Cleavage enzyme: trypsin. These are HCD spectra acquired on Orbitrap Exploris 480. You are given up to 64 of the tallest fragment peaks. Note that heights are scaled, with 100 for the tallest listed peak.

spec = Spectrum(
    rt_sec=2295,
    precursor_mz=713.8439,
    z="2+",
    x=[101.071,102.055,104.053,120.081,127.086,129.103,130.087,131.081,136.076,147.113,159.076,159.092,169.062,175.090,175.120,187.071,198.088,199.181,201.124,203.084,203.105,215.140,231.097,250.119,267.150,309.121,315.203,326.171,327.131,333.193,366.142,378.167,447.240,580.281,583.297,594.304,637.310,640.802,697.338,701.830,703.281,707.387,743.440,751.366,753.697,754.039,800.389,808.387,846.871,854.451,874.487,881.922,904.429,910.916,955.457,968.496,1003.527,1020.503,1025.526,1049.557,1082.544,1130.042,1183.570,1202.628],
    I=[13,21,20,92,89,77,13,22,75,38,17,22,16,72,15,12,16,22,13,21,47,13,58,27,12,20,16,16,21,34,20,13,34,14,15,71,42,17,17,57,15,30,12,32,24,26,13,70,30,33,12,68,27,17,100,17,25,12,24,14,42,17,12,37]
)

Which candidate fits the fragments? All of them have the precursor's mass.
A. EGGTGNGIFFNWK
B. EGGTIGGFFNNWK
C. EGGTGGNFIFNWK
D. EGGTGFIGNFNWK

EGGTGGNFIFNWK (C). Matching b and y ions: 9 for A, 6 for B, 11 for C and 8 for D.

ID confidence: 99%
Matched peaks:
- 102.055: a1
- 120.081: Imm-F
- 129.103: y1-H2O
- 130.087: y1-NH3
- 147.113: y1
- 159.076: a2
- 159.092: Imm-W
- 169.062: b2-H2O
- 187.071: b2
- 327.131: b4-H2O
- 333.193: y2
- 447.240: y3
- 583.297: y10-H2O²⁺
- 594.304: y4
- 640.802: y12-NH3²⁺
- 703.281: b8-NH3
- 707.387: y5
- 854.451: y6
- 968.496: y7
- 1025.526: y8
- 1082.544: y9
- 1183.570: y10